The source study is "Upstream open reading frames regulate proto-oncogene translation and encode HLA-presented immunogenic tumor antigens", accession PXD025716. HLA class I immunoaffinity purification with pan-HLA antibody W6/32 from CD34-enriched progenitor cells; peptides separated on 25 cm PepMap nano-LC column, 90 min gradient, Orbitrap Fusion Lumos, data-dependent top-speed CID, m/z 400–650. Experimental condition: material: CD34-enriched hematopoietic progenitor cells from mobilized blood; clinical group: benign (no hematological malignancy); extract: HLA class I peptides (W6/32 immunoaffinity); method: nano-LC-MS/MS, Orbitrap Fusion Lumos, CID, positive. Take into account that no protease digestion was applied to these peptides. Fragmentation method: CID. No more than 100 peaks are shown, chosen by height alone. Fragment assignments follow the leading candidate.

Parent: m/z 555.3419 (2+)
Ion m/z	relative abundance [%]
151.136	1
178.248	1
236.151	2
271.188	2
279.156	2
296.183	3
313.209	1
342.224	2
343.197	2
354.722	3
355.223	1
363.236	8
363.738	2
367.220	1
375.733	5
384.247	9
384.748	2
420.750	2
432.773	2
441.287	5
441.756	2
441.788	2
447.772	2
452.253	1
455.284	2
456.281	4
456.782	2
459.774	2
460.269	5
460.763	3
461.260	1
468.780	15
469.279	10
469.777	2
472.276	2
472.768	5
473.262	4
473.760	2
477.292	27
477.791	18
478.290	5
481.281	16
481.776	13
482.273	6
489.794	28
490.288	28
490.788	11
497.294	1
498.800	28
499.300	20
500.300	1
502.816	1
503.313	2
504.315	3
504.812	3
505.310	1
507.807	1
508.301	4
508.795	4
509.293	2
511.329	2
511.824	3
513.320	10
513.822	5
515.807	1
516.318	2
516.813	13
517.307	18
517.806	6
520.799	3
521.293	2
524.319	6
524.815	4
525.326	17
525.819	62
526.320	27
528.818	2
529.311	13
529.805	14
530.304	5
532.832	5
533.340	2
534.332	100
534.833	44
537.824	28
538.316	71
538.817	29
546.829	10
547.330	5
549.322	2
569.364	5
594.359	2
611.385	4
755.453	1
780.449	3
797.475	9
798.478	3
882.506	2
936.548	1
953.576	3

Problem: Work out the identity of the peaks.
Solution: 296.183 -> b_2-NH3, 313.209 -> b_2, 343.197 -> y_3, 367.220 -> b_3-NH3, 375.733 -> b_6-NH3++, 384.247 -> b_3, 432.773 -> b_7++, 455.284 -> b_4, 468.780 -> y_8-NH3++, 469.279 -> y_8-NH3++ iso1, 469.777 -> y_8-NH3++ iso2, 477.292 -> y_8++, 477.791 -> y_8++ iso1, 478.290 -> y_8++ iso2, 481.281 -> b_8-NH3++, 489.794 -> b_8++, 546.829 -> precursor-NH3++, 547.330 -> precursor-NH3++ iso1, 594.359 -> b_5-NH3, 611.385 -> b_5, 780.449 -> y_7-NH3, 797.475 -> y_7, 798.478 -> y_7 iso1, 936.548 -> y_8-NH3, 953.576 -> y_8

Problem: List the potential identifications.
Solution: RRAARRPNL
ID confidence: near certain

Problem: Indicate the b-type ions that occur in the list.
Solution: b2, b3, b4, b5, b7 and b8.

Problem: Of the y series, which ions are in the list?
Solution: y3, y7 and y8.